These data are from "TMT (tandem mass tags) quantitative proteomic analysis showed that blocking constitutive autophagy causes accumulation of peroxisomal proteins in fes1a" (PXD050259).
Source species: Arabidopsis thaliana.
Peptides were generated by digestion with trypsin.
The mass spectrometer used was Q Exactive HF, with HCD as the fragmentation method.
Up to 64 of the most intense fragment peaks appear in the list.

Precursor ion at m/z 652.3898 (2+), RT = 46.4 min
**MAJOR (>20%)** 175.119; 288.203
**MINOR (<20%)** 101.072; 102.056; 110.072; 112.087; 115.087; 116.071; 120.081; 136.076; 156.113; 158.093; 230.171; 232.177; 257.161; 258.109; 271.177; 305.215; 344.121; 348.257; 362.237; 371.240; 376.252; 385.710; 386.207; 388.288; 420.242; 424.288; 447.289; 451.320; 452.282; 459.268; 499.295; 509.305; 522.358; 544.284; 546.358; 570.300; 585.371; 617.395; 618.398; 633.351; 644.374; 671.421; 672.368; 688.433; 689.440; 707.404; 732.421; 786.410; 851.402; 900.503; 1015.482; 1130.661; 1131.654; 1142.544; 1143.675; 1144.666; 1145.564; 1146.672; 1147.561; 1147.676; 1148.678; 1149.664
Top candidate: (tmtpro)-AQEVLGQVR
ID confidence: 0.99
Modifications: a TMTpro tag on the N-terminus
Chemical formula: C50[13C]7H99N15[15N]2O17
Calculated mass: 1302.7580 Da
Precursor mass error: +5.4 ppm
Intensity explained: 24%
Backbone bonds with an ion: 5 of 8
Residues whose order the peaks leave open: Q2-E3, G6-V8
Interpreted peaks:
  175.119 y1
  305.215 tag ion
  158.093 y1-NH3
  633.351 b3
  376.252 b1
  732.421 b4
  671.421 y6
  112.087 imm. R-NH3
  102.056 imm. E
  101.072 imm. Q
  348.257 a1
  459.268 y4
  257.161 y2-NH3
Likely interfering peptide: (tmtpro)-FGYNNDIR, 2+, precursor 651.84. Ions: y2 288.203, b2 509.305, b3 672.368, b4 786.410, y7 851.402, b6 1015.482